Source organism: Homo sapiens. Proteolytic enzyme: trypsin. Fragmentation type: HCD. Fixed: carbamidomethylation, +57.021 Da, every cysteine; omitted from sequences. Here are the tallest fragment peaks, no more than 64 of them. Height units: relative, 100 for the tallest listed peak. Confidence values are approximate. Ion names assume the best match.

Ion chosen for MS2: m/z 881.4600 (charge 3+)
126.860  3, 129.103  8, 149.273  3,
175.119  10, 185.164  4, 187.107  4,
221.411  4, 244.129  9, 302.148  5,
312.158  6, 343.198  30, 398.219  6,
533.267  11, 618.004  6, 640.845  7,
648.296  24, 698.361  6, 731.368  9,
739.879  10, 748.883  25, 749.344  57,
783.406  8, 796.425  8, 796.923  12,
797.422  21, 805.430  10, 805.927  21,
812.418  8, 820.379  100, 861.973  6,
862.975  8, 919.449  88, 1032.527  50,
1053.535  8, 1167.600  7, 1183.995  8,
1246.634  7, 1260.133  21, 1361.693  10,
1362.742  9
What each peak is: y1 at 175.119 | b2 at 244.129 | internal-DVP at 312.158 | b3 at 343.198 | y4 at 533.267 | b12++ at 640.845 | y5 at 648.296 | b13++ at 698.361 | b14-H2O++ at 739.879 | b14++ at 748.883 | y6 at 749.344 | b15-H2O++ at 796.425 | b15-H2O++ iso1 at 796.923 | b15-H2O++ iso2 at 797.422 | b15++ at 805.430 | b15++ iso1 at 805.927 | y7 at 820.379 | b16++ at 861.973 | y8 at 919.449 | y9 at 1032.527 | b11 at 1167.600 | y12 at 1361.693
Sequences that fit:
* KDVPPSINTTNIDTLLVATDQTER with an M+1 precursor, probability 0.90
Intensity explained: 80%
Cleavages seen: 13 of 23
From protein: CCR4-NOT transcription complex subunit 1 (CNOT1, A5YKK6)
Location: 1064-1087
Observed mass: 2641.358 Da (M+1 peak)
Residues whose order the peaks leave open: K1-D2, P4-N11, Q21-E23